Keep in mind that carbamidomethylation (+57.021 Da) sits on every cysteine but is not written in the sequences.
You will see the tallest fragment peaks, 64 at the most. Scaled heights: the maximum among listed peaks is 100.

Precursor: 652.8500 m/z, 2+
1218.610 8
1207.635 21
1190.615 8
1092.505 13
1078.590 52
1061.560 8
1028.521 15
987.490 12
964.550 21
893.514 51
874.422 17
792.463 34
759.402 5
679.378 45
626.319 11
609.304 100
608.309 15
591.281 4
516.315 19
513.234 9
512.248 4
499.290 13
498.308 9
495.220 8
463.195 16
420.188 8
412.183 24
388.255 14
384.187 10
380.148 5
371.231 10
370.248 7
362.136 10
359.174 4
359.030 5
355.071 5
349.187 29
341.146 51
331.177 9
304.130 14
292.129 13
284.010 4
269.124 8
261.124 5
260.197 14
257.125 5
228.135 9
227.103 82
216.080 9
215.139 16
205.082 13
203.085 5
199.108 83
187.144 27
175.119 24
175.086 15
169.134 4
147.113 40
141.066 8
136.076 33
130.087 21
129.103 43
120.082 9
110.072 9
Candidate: PENATLYQQLK (prob. 0.99)
Modifications: none
Molecular formula: C58H93N15O19
Theoretical neutral mass: 1303.6772 Da
Precursor error: +6.3 ppm
Share of listed intensity explained: 67%
Backbone bonds with an ion: 10 of 10
Protein match: Metaxin-2 (MTX2, O75431)
Organism: Homo sapiens
Order taken from the database: none
Fragment annotation:
- 129.103: y1-H2O
- 130.087: y1-NH3
- 136.076: Imm-Y
- 147.113: y1
- 187.144: internal-TL-CO
- 199.108: a2
- 215.139: internal-TL
- 227.103: b2
- 257.125: internal-QQ
- 260.197: y2
- 292.129: internal-YQ
- 341.146: b3
- 370.248: y3-H2O
- 371.231: y3-NH3
- 384.187: a4
- 388.255: y3
- 412.183: b4
- 420.188: internal-YQQ
- 495.220: b5-H2O
- 498.308: y4-H2O
- 499.290: y4-NH3
- 513.234: b5
- 516.315: y4
- 608.309: b6-H2O
- 626.319: b6
- 679.378: y5
- 792.463: y6
- 893.514: y7
- 964.550: y8
- 1061.560: y9-NH3
- 1078.590: y9
- 1190.615: y10-NH3
- 1207.635: y10

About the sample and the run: The sample is from Homo sapiens. Sample conditions: strain: HEK293T; material: cells; method: Q Exactive, data-dependent MS/MS. Acquired with HCD fragmentation.